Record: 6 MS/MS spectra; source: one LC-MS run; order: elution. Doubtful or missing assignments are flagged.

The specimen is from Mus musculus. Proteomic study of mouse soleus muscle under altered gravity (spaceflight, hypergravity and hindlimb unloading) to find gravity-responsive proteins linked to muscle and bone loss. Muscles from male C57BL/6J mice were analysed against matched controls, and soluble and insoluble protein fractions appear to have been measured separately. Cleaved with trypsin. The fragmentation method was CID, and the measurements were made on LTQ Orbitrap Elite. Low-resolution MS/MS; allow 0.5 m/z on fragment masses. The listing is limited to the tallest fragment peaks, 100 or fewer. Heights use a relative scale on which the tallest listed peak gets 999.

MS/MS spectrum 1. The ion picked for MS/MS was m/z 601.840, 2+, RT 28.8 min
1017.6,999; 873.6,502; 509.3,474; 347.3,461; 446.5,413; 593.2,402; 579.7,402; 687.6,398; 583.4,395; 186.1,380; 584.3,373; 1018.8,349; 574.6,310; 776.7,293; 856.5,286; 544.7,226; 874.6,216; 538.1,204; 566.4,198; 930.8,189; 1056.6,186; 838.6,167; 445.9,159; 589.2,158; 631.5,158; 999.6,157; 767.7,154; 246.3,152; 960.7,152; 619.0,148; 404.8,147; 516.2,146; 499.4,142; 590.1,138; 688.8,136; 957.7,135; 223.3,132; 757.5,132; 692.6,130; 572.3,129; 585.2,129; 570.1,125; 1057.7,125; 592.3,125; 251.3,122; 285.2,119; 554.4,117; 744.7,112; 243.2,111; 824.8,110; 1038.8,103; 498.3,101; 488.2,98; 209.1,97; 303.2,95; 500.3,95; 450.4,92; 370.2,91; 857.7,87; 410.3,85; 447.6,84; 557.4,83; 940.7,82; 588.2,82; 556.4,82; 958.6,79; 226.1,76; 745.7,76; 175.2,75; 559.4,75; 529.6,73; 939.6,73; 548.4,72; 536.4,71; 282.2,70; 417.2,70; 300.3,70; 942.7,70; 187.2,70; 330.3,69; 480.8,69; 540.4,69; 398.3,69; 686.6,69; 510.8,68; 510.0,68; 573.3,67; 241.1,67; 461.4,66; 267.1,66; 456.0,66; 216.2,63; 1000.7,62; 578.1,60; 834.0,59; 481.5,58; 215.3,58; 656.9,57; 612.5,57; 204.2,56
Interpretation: (cam)-GAGSGELKVTVK
ID confidence: medium
Other possibilities: none in contention
Fragment matches: {"b2": 186.1, "a3": 215.3, "b3": 243.2, "y2": 246.3, "y3": 347.3, "y4": 446.5, "y4 13C": 447.6, "b6-H2O": 498.3, "y10²⁺": 509.3, "b6": 516.2, "y5-NH3": 557.4, "y5": 574.6, "prec-H2O²⁺": 593.2, "y6": 687.6, "y6 13C": 688.8, "b8": 757.5, "b9": 856.5, "b9 13C": 857.7, "y8": 873.6, "y8 13C": 874.6, "b10-H2O": 939.6, "y9-H2O": 942.7, "b10": 957.7, "b10 13C": 958.6, "y9": 960.7, "y10-H2O": 999.6, "y10": 1017.6, "y10 13C": 1018.8, "b11": 1056.6, "b11 13C": 1057.7}

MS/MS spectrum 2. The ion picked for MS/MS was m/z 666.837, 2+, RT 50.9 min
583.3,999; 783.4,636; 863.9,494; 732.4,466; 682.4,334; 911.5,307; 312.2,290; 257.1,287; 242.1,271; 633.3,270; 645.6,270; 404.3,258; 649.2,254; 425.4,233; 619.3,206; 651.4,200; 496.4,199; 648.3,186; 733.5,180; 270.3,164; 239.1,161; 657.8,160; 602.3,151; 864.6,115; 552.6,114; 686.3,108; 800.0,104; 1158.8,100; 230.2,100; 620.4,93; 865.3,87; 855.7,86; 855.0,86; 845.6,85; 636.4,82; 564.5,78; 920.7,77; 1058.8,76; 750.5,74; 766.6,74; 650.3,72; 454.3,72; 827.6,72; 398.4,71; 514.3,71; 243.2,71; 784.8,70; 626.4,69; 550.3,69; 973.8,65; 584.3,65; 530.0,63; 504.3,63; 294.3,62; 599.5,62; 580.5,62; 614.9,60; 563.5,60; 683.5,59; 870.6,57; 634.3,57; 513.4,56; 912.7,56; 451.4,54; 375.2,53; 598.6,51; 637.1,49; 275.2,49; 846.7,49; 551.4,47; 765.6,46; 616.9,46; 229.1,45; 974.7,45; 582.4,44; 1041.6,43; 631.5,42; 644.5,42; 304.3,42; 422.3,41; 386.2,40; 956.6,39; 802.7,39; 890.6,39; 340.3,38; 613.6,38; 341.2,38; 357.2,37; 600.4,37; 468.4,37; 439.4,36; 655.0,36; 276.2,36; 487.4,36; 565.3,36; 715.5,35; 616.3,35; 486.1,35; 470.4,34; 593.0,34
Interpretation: (carb)-GSSFQTVSALHR
ID confidence: fairly high
Other possibilities: none in contention
Fragment matches: {"b3-H2O": 257.1, "b3": 275.2, "y2-H2O": 294.3, "y2": 312.2, "b4-H2O": 404.3, "b4": 422.3, "y3": 425.4, "y4": 496.4, "b5": 550.3, "y5": 583.3, "y5 13C": 584.3, "b6-H2O": 633.3, "b6": 651.4, "prec-H2O²⁺": 657.8, "y6": 682.4, "y6 13C": 683.5, "b7-H2O": 732.4, "b7-H2O 13C": 733.5, "y7": 783.4, "y8": 911.5, "y9-NH3": 1041.6}

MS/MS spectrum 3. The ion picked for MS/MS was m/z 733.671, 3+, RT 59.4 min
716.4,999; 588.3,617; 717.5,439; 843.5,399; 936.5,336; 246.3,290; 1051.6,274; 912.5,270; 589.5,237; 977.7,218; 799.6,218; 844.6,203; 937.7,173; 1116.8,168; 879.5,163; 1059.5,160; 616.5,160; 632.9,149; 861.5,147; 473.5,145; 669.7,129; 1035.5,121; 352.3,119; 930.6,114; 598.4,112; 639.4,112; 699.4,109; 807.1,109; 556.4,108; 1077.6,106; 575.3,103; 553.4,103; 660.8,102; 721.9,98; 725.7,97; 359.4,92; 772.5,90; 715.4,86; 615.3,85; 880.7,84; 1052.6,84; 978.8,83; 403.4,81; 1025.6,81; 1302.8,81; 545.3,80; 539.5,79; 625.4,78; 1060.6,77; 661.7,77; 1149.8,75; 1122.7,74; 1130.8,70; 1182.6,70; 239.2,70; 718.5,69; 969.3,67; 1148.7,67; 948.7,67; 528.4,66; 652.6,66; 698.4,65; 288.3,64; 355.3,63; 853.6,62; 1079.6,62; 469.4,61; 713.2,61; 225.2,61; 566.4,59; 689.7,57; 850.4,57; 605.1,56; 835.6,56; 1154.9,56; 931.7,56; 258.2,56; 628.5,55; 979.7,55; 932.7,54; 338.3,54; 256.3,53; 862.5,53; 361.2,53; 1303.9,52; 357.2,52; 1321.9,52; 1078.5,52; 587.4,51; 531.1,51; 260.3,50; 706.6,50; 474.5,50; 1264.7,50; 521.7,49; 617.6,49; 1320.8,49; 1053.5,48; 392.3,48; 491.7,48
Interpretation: ELEDRFASEAN(deam)GYQDNIAR
ID confidence: fairly high
Other possibilities: none in contention
Fragment matches: {"b2-H2O": 225.2, "y2": 246.3, "y3": 359.4, "y4": 473.5, "y4 13C": 474.5, "y5": 588.3, "y5 13C": 589.5, "a5": 615.3, "b5-H2O": 625.4, "b12²⁺ or y12-H2O²⁺": 660.8, "y12²⁺": 669.7, "y6-NH3": 699.4, "y6": 716.4, "y6 13C": 717.5, "b6-H2O": 772.5, "b7-H2O": 843.5, "b7-H2O 13C": 844.6, "b7": 861.5, "y7": 879.5, "y8": 936.5, "y8 13C": 937.7, "b17²⁺": 977.7, "y18²⁺": 1035.5, "y9": 1051.6, "y9 13C": 1052.6, "b9-H2O": 1059.5, "b9-H2O 13C": 1060.6, "b9": 1077.6, "b9 13C": 1078.5, "y10": 1122.7, "b10": 1148.7}

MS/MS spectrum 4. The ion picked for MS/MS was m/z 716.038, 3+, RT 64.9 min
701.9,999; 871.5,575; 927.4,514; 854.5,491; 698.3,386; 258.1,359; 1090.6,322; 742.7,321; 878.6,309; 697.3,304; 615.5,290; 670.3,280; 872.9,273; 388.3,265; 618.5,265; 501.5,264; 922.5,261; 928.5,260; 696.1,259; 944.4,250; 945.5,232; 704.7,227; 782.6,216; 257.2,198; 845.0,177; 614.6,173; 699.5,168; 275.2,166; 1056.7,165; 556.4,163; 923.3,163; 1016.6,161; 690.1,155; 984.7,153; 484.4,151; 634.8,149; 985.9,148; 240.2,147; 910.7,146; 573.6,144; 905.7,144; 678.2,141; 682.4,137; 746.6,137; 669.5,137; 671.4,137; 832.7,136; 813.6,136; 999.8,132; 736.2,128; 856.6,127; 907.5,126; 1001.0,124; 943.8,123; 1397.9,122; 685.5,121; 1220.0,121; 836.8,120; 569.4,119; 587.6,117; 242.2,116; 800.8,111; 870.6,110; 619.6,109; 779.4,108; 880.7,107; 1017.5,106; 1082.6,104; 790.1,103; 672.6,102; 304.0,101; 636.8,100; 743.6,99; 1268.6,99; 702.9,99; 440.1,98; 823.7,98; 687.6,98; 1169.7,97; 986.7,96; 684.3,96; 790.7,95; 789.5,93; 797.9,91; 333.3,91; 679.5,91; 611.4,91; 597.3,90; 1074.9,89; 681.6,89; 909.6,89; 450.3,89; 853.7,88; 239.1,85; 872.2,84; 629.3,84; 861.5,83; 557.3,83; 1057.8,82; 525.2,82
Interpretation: (carb)-ASTHETWAYGKEQILLQK
ID confidence: fairly high
Other possibilities: none in contention
Fragment matches: {"y2-H2O": 257.2, "y2": 275.2, "y3": 388.3, "y4-NH3": 484.4, "y4": 501.5, "y5": 614.6, "b6": 670.3, "b6 13C": 671.4, "y6": 742.7, "y6 13C": 743.6, "y13²⁺": 789.5, "y14²⁺": 854.5, "y7": 871.5, "y15²⁺": 922.5, "b8": 927.4, "b8 13C": 928.5, "y8": 999.8, "y17²⁺": 1016.6, "y9": 1056.7, "y9 13C": 1057.8, "b9": 1090.6}

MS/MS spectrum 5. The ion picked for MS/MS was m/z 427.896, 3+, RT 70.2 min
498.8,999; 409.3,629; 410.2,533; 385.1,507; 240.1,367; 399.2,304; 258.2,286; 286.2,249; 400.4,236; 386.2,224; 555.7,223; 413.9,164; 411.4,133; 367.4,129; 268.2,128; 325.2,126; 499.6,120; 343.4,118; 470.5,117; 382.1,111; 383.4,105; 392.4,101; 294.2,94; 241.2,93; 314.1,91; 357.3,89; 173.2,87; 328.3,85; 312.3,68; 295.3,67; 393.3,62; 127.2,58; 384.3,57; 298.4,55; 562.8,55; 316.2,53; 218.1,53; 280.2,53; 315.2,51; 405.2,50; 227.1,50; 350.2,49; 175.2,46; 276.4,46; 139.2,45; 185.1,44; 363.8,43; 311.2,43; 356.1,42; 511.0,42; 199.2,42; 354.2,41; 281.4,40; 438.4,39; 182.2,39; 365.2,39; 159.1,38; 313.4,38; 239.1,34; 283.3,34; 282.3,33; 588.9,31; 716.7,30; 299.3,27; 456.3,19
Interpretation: DGLGLC(cam)ALIH(cam)R
ID confidence: low
Other possibilities: none in contention
Fragment matches: {"b2": 173.2, "y1": 175.2, "a3": 258.2, "b3-H2O": 268.2, "b3": 286.2, "y7³⁺": 314.1, "b4-H2O or y5-NH3²⁺": 325.2, "y6²⁺": 413.9, "b5": 456.3, "y7²⁺": 470.5, "y8²⁺": 498.8, "y9²⁺": 555.7}

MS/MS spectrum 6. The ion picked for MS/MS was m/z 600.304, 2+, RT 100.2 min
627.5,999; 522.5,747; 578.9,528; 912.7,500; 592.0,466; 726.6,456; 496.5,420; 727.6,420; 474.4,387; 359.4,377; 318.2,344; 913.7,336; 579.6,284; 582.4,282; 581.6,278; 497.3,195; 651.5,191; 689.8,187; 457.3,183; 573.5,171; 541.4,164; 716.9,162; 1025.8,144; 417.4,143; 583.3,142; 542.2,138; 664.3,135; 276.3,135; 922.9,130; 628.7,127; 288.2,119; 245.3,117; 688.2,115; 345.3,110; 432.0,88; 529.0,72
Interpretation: (carb)-IMGEVMHALR
ID confidence: fairly high
Other possibilities: none in contention
Fragment matches: {"b2 or y2": 288.2, "b3": 345.3, "y3": 359.4, "b4": 474.4, "y4": 496.5, "y9²⁺": 522.5, "b5": 573.5, "y5": 627.5, "y5 13C": 628.7, "y6": 726.6, "y8": 912.7, "y8 13C": 913.7, "b9": 1025.8}